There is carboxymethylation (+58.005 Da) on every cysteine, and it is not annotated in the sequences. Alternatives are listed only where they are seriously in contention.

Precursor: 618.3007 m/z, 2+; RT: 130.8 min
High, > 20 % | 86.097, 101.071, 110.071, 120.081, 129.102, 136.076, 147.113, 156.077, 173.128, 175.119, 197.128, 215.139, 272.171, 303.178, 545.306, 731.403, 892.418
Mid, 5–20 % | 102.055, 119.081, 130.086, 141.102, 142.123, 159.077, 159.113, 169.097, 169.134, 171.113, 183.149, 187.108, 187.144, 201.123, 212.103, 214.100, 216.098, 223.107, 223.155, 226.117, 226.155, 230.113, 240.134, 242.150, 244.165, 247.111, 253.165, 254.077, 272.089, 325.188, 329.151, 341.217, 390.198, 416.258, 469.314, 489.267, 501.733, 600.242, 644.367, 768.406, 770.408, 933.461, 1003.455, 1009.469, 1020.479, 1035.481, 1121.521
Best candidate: SLTNCAVVNEK
Reliability: weak, 60%
Matched peaks: 86.097 = L/I immonium | 102.055 = E immonium | 129.102 = y1-H2O | 130.086 = y1-NH3 | 147.113 = y1 | 173.128 = a2 | 201.123 = b2 | 390.198 = y3 | 489.267 = y4 | 1035.481 = y9

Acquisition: The study covers Callithrix jacchus and Mus musculus. Postsynaptic density purified by differential and sucrose gradient centrifugation; reduction, carboxymethylation, desalting, trypsin digestion; nano-LC C18 250 min gradient on Q Exactive HF-X, positive mode, top-10 data-dependent acquisition, label-free quantification. The sample: health: normal; time: adult; extract: postsynaptic density fraction. The digesting enzyme was trypsin. Acquired on Q Exactive HF-X with HCD.